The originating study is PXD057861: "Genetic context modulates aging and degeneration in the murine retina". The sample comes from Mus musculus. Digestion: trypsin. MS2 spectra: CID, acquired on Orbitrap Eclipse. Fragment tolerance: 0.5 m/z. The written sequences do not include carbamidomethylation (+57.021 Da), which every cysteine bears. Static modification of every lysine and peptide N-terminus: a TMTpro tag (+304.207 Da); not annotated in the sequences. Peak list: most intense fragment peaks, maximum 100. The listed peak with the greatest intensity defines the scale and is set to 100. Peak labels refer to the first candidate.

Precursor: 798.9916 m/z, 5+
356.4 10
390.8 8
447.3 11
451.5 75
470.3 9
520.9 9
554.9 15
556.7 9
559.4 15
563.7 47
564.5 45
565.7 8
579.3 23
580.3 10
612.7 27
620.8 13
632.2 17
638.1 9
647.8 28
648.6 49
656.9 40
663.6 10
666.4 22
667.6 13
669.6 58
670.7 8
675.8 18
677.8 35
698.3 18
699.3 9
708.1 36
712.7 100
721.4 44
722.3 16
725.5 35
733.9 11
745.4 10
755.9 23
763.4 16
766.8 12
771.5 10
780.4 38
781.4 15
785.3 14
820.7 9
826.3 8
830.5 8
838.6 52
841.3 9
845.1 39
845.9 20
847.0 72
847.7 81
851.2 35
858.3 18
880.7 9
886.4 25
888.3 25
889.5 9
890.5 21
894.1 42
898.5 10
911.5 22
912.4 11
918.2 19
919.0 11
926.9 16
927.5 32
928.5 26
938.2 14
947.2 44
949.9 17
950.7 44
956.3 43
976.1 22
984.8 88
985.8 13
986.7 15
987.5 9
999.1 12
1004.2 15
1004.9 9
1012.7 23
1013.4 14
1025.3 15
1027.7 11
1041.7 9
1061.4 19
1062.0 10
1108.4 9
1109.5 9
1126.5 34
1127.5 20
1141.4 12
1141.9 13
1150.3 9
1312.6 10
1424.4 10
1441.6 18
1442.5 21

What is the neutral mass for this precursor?
Using (m/z − 1.00728) × 5, the mass is 3989.922 Da.

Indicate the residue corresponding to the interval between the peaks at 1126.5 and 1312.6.
Subtraction gives 186.1, which matches the residue mass of tryptophan (W) (186.1).

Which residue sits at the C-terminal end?
The residue is lysine (K).

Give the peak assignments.
451.5,y1
579.3,y2
666.4,y3
780.4,y4
984.8,y14 2+
725.5,b4
911.5,b6
1126.5,b8
1312.6,b9
1441.6,b10
956.3,b14 2+
1012.7,b15 2+
1150.3,b17 2+
763.4,y4-NH3
947.2,b14-H2O 2+
580.3,y2 13C
781.4,y4 13C
912.4,b6 13C
1127.5,b8 13C

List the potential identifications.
{"GFTDADNTWEPEENLDCPELIEAFLNSQK": 0.99}

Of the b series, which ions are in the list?
b4, b6, b8, b9, b10, b14, b15 and b17.

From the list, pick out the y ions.
y1, y2, y3, y4 and y14.

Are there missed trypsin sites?
No, none.